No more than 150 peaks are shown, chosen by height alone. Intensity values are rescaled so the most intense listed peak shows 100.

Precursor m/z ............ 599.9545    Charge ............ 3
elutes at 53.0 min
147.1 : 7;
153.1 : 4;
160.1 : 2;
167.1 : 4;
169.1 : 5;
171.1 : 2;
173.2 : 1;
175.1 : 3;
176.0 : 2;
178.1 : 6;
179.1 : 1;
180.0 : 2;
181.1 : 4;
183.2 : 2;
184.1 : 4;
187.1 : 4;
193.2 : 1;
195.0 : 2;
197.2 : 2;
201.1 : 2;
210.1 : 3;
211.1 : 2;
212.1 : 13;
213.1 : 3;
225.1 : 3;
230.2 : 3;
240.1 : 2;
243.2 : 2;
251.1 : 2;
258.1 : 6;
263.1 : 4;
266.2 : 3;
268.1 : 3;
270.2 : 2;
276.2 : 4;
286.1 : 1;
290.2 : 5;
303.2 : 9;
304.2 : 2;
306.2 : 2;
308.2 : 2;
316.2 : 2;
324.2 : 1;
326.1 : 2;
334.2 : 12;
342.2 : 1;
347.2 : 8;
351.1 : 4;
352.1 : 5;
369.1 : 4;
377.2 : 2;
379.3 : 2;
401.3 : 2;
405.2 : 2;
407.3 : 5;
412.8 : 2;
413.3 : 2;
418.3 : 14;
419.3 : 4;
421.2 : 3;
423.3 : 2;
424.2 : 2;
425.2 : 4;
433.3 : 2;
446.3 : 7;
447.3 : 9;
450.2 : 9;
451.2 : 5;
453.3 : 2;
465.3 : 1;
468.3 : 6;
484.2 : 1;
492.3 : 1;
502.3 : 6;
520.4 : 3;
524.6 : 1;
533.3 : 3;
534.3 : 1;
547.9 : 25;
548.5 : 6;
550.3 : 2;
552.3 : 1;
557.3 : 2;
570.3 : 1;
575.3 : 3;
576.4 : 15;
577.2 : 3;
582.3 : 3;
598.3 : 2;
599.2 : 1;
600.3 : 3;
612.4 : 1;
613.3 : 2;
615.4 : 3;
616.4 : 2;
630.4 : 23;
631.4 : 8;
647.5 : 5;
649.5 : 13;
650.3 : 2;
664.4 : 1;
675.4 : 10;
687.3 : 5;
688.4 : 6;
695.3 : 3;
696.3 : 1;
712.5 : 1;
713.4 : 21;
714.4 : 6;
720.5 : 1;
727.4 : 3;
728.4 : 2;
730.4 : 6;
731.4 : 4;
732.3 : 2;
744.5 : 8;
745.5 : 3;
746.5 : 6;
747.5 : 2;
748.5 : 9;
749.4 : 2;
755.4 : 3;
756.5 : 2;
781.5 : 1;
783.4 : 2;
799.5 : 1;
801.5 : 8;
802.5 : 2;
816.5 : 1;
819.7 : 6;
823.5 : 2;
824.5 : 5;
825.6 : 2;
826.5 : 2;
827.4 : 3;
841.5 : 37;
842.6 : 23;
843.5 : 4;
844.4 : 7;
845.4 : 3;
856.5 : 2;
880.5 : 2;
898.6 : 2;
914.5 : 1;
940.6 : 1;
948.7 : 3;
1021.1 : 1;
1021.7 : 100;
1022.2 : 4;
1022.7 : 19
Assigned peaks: 147.1 y1; 181.1 b1; 240.1 a2; 268.1 b2; 303.2 y2; 369.1 b3; 418.3 y3; 419.3 y3 isotope; 421.2 y7++; 450.2 b4-H2O; 468.3 b4; 533.3 y4; 615.4 b5; 630.4 y5; 631.4 y5 isotope; 713.4 b6-NH3; 714.4 b6-NH3 isotope; 730.4 b6; 744.5 y6; 745.5 y6 isotope; 748.5 b13++; 841.5 y7; 842.6 y7 isotope; 844.4 b7; 845.4 b7 isotope
Proposed peptides:
1. (+43.01)-HSTVFDNLPNPDDRK [90%]
Modifications: carbamylation on the N-terminus; Molecular formula: C76H116N24O27; Precursor mass error: -1.4 ppm; Bonds covered: 14 of 14; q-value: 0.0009; Precursor neutral mass: 1796.842 Da; Stretches of unproven order: none

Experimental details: Cleavage enzyme: trypsin. Fragment ions were generated by HCD. Fragment m/z values are accurate only to about 0.5.